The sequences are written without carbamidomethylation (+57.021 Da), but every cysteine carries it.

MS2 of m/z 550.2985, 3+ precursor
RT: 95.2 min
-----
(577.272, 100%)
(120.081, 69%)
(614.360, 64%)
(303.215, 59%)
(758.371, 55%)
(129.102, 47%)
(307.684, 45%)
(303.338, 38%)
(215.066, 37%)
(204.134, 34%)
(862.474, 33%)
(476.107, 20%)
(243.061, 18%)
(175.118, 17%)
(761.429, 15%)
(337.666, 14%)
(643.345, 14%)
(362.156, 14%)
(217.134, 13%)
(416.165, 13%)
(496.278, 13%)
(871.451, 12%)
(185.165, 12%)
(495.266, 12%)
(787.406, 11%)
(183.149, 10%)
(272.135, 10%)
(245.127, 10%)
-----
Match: RN(+0.98)SAFPLTFPVDKR
Chance of being right: 0.98
Not ruled out: n/a
Modified residues: deamidation on N2 | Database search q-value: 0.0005 | Neutral mass: 1647.874 Da
Explained peaks:
120.081 immonium F
175.118 y1
217.134 internal FP-CO
245.127 internal FP
272.135 b2
303.215 y2
307.684 y5²⁺
337.666 b6²⁺
577.272 b5
614.360 y5
761.429 y6
787.406 b7
862.474 y7

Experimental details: The sample was sourced from Stylophora pistillata. Experimental condition: material: skeleton (cleaned skeletal powder); treatment: BS3 cross-linking; extract: EDTA-soluble skeletal organic matrix. Proteolysis was carried out with trypsin. The instrument was Q Exactive HF.